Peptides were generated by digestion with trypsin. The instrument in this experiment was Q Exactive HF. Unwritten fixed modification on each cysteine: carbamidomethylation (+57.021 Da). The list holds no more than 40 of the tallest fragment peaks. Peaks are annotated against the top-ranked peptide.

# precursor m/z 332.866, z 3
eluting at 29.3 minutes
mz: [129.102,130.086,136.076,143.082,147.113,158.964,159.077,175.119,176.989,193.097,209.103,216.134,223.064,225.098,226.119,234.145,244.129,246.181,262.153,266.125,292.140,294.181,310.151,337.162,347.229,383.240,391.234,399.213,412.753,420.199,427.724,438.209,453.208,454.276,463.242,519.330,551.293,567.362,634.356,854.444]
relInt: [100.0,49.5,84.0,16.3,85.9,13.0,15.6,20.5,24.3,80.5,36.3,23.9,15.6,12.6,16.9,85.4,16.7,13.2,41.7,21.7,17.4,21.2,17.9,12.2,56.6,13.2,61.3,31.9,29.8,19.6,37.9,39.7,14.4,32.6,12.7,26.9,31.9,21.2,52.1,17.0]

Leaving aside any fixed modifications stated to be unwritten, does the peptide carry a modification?
Modifications to report: none.

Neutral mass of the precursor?
Subtract 1.00728 from the m/z and multiply the result by 3: 995.576 Da.

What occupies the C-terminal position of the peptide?
Lysine, K.

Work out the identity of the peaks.
- 147.113: y1
- 234.145: y2
- 347.229: y3
- 412.753: y7^2+
- 310.151: b3
- 438.209: b4
- 551.293: b5
- 129.102: y1-18
- 130.086: y1-17
- 216.134: y2-18
- 292.140: b3-18
- 420.199: b4-18
- 337.162: internal-AHQ

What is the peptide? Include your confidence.
TAHQLVLSK, confident, 99%
Likely interfering peptide: AAGYDKPFK [z=3] - b2 143.082, y2 294.181, y3 391.234, y4 519.330, y5 634.356, y7 854.444